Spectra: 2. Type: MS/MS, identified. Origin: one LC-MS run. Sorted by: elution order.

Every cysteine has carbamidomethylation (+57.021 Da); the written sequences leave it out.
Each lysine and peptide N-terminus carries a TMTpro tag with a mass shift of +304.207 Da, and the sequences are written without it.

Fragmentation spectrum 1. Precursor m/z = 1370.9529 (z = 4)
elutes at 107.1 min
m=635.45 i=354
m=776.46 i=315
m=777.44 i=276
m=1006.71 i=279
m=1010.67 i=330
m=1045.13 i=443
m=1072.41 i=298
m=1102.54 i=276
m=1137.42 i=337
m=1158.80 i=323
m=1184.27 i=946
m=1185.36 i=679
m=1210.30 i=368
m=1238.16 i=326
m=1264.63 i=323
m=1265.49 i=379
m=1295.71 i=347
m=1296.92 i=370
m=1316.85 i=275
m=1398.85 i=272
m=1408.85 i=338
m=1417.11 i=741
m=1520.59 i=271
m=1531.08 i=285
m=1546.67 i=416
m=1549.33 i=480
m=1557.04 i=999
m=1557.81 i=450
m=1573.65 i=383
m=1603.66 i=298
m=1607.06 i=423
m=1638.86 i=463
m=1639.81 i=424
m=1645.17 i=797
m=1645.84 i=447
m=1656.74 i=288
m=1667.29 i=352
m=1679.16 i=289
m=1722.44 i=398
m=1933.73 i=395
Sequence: IEVEQALAHPYLEQYYDPSDEPIAEAPFKFDMELDDLPK at M+2
Reliability: probable, 90%
Other contenders: none
Observed mass: 5479.782 Da (M+2 peak)
Residues the ladder does not order: I1-E2, V3-A8, P10-Y15, Y16-D17, P18-E25, P27-D31, M32-D35, L37-K39
Peak assignments: y4 at 776.46; y8 at 1264.63; y13^2+ at 1102.54; y22^2+ at 1557.04; y37^3+ at 1645.17; b8 at 1158.80; b9 at 1295.71; b15^2+ at 1045.13; b17^2+ at 1184.27; b25^2+ at 1603.66; b26^2+ at 1638.86; b36^3+ at 1607.06; b27-NH3^2+ at 1679.16; y34-NH3^3+ or y34-H2O^3+ at 1520.59

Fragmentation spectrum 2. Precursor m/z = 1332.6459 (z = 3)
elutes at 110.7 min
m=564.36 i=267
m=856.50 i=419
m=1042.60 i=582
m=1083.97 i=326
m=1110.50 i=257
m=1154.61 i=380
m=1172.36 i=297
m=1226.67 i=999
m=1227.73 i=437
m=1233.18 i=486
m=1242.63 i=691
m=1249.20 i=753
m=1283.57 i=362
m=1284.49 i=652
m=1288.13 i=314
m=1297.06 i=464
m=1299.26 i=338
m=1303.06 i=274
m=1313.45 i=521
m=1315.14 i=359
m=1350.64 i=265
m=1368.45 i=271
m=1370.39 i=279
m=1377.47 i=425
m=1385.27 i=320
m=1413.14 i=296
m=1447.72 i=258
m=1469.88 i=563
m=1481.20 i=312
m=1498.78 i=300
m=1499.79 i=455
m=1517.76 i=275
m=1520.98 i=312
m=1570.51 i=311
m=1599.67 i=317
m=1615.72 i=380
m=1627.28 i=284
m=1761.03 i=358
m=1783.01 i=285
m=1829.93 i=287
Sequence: IN(+0.98)GCYEALSGGATTEGFEDFTGGIAEWYELK at M+1
Reliability: probable, 90%
Other contenders: none
Observed mass: 3994.916 Da (M+1 peak)
Residues the ladder does not order: I1-L8, S9-G10, T14-E15, G16-T21, G22-I24, Y28-E29, L30-K31
Peak assignments: y2 at 564.36; y4 at 856.50; y5 at 1042.60; y7 at 1242.63; y10 at 1469.88; y16^2+ at 1083.97; y19^2+ at 1249.20; y20^2+ at 1284.49; y23^2+ at 1385.27; b8 at 1226.67; b10 at 1370.39; b12 at 1498.78; b13 at 1599.67; b15 at 1829.93; b24^2+ at 1377.47; b25^2+ at 1413.14; b27^2+ at 1570.51; b24-H2O^2+ at 1368.45; y21^2+ or b9 at 1313.45; b8 M+1 at 1227.73

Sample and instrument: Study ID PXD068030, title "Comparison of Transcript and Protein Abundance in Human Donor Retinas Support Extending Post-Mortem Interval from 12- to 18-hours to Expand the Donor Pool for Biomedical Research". Organism(s): Homo sapiens. Sample conditions: material: retina (macular punch inferior to fovea); mixed in multiplex: post-mortem interval 12 h and 18 h, 7 donors; fraction: high pH fraction 28% acetonitrile. Digestion enzyme: trypsin. Precursors were fragmented using CID; instrument: Orbitrap Eclipse. Fragment m/z values are accurate only to about 0.5.